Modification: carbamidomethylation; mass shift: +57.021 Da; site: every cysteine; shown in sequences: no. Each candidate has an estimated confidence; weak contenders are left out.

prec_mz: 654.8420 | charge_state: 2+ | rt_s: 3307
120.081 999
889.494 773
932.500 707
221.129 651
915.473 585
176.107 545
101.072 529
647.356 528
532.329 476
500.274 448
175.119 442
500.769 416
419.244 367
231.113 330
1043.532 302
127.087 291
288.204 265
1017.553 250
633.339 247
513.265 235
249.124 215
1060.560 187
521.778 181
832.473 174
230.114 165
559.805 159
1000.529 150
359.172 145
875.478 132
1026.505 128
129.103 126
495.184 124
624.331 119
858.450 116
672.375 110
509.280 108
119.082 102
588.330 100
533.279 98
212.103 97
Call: FTQGGK[+43.0058]DLMLR
Match confidence: 0.90
PTMs: carbamylation on K6
Mass error: +2.9 ppm
Intensity explained: 61%
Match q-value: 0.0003
Observed mass: 1307.669 Da
Stretches of unproven order: F1-T2, G5-K6
Peak identities: 175.119: y1 | 288.204: y2 | 419.244: y3 | 532.329: y4 | 647.356: y5 | 875.478: y7 | 932.500: y8 | 1060.560: y9 | 249.124: b2 | 858.450: y7-NH3 | 915.473: y8-NH3 | 1043.532: y9-NH3 | 521.778: y9-H2O²⁺ | 231.113: b2-H2O | 359.172: b3-H2O | 221.129: a2 | 212.103: int TQ-H2O | 230.114: int TQ | 101.072: Q immonium | 120.081: F immonium

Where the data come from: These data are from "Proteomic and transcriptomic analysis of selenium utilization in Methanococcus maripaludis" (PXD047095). Biological source: Methanococcus maripaludis. The study asks which genes and proteins of the methanogenic archaeon Methanococcus maripaludis respond to selenium supply. Five replicate cultures grown with selenite (culture 0) were serially passaged eight times in selenium-free medium (cultures 1 to 8), and the proteome and transcriptome of selenium-adequate and selenium-depleted cells were compared. Selenium sources and putative transporter mutants were further tested with a reporter strain. Conditions of this sample: strain: JJ (DSM 2067); genome: CP026606; material: cells; medium: McSe medium. Protease for the digest: trypsin. Instrument = Q Exactive; fragmentation = HCD.